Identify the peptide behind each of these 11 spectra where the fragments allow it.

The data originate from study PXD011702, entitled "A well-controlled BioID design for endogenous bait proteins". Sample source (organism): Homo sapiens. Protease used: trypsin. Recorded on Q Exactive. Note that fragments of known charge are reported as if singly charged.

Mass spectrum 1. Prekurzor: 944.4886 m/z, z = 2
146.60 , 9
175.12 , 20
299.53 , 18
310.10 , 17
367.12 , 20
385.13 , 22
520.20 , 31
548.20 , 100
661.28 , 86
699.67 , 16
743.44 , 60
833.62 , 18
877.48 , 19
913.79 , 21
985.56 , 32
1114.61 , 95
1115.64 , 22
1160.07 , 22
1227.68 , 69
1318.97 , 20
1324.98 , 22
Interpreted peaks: 175.12: y(1); 743.44: y(7); 985.56: y(9); 1114.61: y(10); 1227.68: y(11); 385.13: b(4); 548.20: b(5); 661.28: b(6); 310.10: b(3)-H2O; 367.12: b(4)-H2O; 520.20: a(5)
Ranked matches: {"[-17.0265]-QESGYLIEEIGDVLLAR": "90%"}

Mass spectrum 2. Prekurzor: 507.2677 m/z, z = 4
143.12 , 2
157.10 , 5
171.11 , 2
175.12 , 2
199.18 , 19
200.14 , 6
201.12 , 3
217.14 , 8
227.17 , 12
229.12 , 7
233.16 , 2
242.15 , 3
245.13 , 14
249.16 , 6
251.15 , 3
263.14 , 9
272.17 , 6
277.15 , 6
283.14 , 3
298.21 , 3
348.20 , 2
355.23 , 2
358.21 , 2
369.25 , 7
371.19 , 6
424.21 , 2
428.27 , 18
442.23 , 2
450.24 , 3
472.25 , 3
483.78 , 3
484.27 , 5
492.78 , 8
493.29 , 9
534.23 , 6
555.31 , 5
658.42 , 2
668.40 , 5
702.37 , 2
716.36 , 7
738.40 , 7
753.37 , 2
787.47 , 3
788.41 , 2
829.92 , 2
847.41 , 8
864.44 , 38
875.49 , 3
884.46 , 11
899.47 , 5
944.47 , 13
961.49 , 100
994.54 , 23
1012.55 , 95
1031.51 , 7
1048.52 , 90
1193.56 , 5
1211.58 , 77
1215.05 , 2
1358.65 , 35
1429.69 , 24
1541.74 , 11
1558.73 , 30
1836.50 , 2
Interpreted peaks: 175.12: y(1); 272.17: y(2); 428.27: y(3); 864.44: y(7); 961.49: y(8); 1048.52: y(9); 1211.58: y(10); 1358.65: y(11); 1429.69: y(12); 1558.73: y(13); 227.17: b(2); 298.21: b(3); 369.25: b(4); 668.40: b(7); 847.41: y(7)-NH3; 424.21: y(7)-NH3++; 944.47: y(8)-NH3; 472.25: y(8)-H2O++; 1031.51: y(9)-NH3; 1193.56: y(10)-H2O; 199.18: a(2); 143.12: internal AV-CO; 171.11: internal AV; 201.12: internal VE-CO; 229.12: internal VE; 242.15: internal AAV; 355.23: internal LAAV; 371.19: internal AAVE; 534.23: internal PPSHD
Ranked matches: {"LLAAVEAFYSPPSHDRPR": "99%"}

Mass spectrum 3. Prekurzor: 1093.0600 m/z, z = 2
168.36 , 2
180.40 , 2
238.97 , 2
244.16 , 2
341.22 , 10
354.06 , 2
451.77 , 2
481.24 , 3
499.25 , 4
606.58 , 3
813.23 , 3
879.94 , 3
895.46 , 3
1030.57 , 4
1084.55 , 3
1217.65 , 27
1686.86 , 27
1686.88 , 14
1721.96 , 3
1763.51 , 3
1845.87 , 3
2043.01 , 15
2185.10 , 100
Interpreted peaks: 244.16: y(2); 341.22: y(3); 895.46: y(9); 1217.65: y(12); 1686.88: y(17); 2043.01: y(21); 499.25: b(6); 481.24: b(6)-H2O; 1084.55: precursor-NH3++; 2185.10: precursor
Ranked matches: {"AAPSTAPAEATPPKPGEAEAPPK": "90%"}

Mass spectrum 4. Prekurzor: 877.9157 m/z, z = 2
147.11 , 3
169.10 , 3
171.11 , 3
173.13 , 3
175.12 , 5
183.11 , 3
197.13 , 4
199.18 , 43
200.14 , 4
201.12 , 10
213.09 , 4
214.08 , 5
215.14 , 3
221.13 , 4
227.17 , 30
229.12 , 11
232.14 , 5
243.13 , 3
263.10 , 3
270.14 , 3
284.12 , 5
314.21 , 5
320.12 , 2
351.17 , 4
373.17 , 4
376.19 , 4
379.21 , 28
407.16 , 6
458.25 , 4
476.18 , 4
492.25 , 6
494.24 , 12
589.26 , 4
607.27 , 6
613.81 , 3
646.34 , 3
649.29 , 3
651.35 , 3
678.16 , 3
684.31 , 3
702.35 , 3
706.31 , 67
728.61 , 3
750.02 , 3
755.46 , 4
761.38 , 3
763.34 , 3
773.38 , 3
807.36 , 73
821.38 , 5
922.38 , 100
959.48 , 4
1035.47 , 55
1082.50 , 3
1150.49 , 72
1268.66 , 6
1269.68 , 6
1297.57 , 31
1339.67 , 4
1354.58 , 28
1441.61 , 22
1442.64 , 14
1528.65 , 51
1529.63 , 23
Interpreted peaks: 175.12: y(1); 232.14: y(2); 379.21: y(3); 494.24: y(4); 706.31: y(6); 807.36: y(7); 922.38: y(8); 1035.47: y(9); 1150.49: y(10); 1297.57: y(11); 649.29: y(11)++; 1354.58: y(12); 1441.61: y(13); 1528.65: y(14); 821.38: y(15)++; 227.17: b(2); 314.21: b(3); 199.18: a(2); 173.13: internal LS-CO; 183.11: internal LS-H2O; 201.12: internal LS; 213.09: internal PD; 229.12: internal DI; 263.10: internal FD; 320.12: internal GFD; 376.19: internal FDI; 407.16: internal SGFD
Ranked matches: {"LLSSGFDIDTPDDFGR": "99%"}

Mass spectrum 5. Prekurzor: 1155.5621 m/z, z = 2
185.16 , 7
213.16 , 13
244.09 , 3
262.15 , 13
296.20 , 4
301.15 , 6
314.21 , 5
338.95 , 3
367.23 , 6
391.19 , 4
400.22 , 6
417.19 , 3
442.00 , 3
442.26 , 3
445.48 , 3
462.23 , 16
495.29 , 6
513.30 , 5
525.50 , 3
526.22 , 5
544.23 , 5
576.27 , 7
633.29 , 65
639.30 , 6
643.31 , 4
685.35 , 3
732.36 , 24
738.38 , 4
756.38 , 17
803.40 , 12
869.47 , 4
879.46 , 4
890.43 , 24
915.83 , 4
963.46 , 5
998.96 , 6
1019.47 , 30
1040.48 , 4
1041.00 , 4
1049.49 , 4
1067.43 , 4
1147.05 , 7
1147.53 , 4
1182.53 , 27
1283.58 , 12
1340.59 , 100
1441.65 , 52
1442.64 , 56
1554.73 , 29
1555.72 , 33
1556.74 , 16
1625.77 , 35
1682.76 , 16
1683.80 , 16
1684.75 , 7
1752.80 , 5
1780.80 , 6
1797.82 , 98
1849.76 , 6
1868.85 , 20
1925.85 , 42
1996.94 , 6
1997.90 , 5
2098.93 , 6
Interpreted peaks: 1554.73: y(14); 1625.77: y(15); 1797.82: y(17); 400.22: b(4); 513.30: b(5); 685.35: b(7); 756.38: b(8); 1780.80: y(17)-NH3; 495.29: b(5)-H2O; 738.38: b(8)-H2O; 1147.05: precursor-NH3++; 244.09: internal GDA; 296.20: internal SLL-H2O; 314.21: internal SLL; 1555.72: y(14) iso1
Ranked matches: {"QASLLGDANIHGHTESM[+15.9949]ISAEL": "50%", "QASLLGDAINHGHTESM[+15.9949]ISAEL": "5%", "anything else": "45%"}

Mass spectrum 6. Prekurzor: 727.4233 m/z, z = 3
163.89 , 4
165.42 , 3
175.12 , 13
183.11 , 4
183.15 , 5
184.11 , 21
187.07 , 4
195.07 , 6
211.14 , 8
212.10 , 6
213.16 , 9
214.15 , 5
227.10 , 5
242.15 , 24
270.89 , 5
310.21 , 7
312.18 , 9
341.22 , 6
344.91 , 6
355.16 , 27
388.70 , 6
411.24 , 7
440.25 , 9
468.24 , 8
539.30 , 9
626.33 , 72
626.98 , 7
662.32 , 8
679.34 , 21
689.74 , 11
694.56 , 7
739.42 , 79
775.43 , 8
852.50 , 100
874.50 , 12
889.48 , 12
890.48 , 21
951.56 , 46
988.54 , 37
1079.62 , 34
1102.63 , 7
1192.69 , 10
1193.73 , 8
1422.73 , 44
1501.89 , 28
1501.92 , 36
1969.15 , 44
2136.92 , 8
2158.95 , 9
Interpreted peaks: 175.12: y(1); 312.18: y(2); 411.24: y(3); 539.30: y(4); 626.33: y(5); 739.42: y(6); 852.50: y(7); 951.56: y(8); 1079.62: y(9); 1501.92: y(13); 1969.15: y(17); 212.10: b(2); 679.34: b(6); 988.54: b(9); 195.07: b(2)-NH3; 662.32: b(6)-NH3; 184.11: a(2); 183.15: internal LP-CO; 211.14: internal LP; 213.16: internal IV; 214.15: internal QL-CO; 227.10: internal PE; 242.15: internal QL; 310.21: internal PIV; 341.22: internal VLQ; 355.16: internal PEQ; 468.24: internal PEQL
Ranked matches: {"NPPEQLPIVLQVLLSQVHR": "99%"}

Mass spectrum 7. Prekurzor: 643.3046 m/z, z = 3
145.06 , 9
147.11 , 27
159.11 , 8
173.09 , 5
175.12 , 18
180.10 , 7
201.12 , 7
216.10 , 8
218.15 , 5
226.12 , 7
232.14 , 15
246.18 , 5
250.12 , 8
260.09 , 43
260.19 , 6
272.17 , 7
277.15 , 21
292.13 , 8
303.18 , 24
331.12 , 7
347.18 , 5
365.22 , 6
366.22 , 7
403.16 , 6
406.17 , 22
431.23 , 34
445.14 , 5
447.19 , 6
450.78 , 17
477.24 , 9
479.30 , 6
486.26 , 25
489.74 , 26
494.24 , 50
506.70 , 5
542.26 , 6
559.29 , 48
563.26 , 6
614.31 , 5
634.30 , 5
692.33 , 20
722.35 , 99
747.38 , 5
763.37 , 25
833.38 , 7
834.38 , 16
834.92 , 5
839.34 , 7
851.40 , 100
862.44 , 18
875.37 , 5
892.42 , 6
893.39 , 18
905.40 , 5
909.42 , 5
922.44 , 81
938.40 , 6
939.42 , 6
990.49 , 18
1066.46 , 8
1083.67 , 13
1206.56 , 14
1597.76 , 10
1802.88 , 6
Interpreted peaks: 175.12: y(1); 303.18: y(2); 477.24: y(4); 692.33: y(6); 763.37: y(7); 862.44: y(8); 990.49: y(9); 563.26: b(5); 839.34: b(7); 938.40: b(8); 1066.46: b(9)
Ranked matches: {"[-17.0265]-QHLSNM[+15.9949]EVQVASQSSQR": "99%"}

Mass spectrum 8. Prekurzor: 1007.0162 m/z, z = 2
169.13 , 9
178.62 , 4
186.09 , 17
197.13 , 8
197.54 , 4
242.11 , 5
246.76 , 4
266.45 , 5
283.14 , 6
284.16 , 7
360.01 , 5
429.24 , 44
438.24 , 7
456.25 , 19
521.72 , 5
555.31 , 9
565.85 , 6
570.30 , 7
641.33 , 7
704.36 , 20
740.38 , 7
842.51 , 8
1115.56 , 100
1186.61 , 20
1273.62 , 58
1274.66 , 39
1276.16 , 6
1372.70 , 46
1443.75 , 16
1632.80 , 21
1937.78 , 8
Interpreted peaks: 429.24: y(4); 704.36: y(7); 1115.56: y(11); 1186.61: y(12); 1273.62: y(13); 1372.70: y(14); 1443.75: y(15); 186.09: b(2); 283.14: b(3); 570.30: b(6); 641.33: b(7); 740.38: b(8); 169.13: internal PV-CO; 197.13: internal PV; 284.16: internal PVS; 456.25: internal PVSTA; 555.31: internal PVSTAV
Ranked matches: {"GQPVSTAVSAPNTVSSTPGQK": "90%"}

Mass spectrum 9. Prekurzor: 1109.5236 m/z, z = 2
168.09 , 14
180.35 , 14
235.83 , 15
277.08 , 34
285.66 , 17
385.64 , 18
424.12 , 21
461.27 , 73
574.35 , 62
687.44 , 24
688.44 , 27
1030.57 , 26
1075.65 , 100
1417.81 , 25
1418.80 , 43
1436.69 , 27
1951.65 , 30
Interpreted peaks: 461.27: y(4); 574.35: y(5); 687.44: y(6); 1075.65: y(9); 1417.81: y(12); 277.08: b(2); 424.12: b(3)
Ranked matches: {"M[+15.9949]EM[+15.9949]DDFNEVFQILLNTVK": "90%"}

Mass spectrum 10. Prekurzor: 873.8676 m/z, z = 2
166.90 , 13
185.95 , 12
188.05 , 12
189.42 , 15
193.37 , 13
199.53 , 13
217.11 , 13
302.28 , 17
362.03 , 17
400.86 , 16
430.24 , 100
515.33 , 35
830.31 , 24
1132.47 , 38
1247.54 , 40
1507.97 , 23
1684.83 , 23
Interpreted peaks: 430.24: y(4); 1132.47: y(10)
Ranked matches: {"NNGSQNSENENEPSAR": "60%", "anything else": "40%"}

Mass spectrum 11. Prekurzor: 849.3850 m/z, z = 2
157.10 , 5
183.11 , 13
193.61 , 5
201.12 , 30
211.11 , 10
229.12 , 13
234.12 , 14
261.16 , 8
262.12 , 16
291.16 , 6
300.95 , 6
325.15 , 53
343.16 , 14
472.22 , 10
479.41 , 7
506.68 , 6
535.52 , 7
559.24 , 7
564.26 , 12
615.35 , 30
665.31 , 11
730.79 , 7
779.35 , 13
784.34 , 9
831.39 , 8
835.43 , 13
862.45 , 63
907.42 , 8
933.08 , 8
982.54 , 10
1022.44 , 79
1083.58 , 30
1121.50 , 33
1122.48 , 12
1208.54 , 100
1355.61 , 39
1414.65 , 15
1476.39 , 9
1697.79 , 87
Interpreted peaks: 261.16: y(2); 564.26: y(5); 665.31: y(6); 779.35: y(7); 907.42: y(8); 1022.44: y(9); 1121.50: y(10); 1208.54: y(11); 1355.61: y(12); 229.12: b(2); 343.16: b(3); 211.11: b(2)-H2O; 325.15: b(3)-H2O; 472.22: b(4)-H2O; 559.24: b(5)-H2O; 201.12: a(2)
Ranked matches: {"EVNFSVDQNTSSENK": "99%"}